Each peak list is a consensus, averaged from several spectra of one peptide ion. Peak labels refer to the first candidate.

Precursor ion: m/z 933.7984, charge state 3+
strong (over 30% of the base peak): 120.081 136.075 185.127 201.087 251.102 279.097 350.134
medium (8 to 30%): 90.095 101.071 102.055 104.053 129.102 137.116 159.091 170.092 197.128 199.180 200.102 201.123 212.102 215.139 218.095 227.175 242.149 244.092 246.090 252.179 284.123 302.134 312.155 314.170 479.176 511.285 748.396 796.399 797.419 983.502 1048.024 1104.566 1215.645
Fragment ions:
185.127,y1 +R(+10)
1215.645,y10
797.419,y13 2+ +R(+10)PD
983.502,y17 2+
1048.024,y18 2+ +E
1104.566,y19 2+ +L
279.097,b2 +DY
350.134,b3 +A
479.176,b4 +E
251.102,a2
199.180,internal LL-CO
201.087,internal AE
227.175,internal LL
242.149,internal LQ
284.123,internal PDA
314.170,internal AEL
101.071,imm(Q)
102.055,imm(E)
104.053,imm(M)
136.075,imm(Y)
Rank 1: DYAELLESVADR(+10)PDAEMLQTMLLR(+10)
ID confidence: fairly high, 90%
Chemical formula: C107[13C]12H195N23[15N]8O41S2; Calculated monoisotopic mass: 2798.3734 Da; Explained intensity: 61%; Taxon: Escherichia coli

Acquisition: Derived from Escherichia coli. Fragmentation by HCD.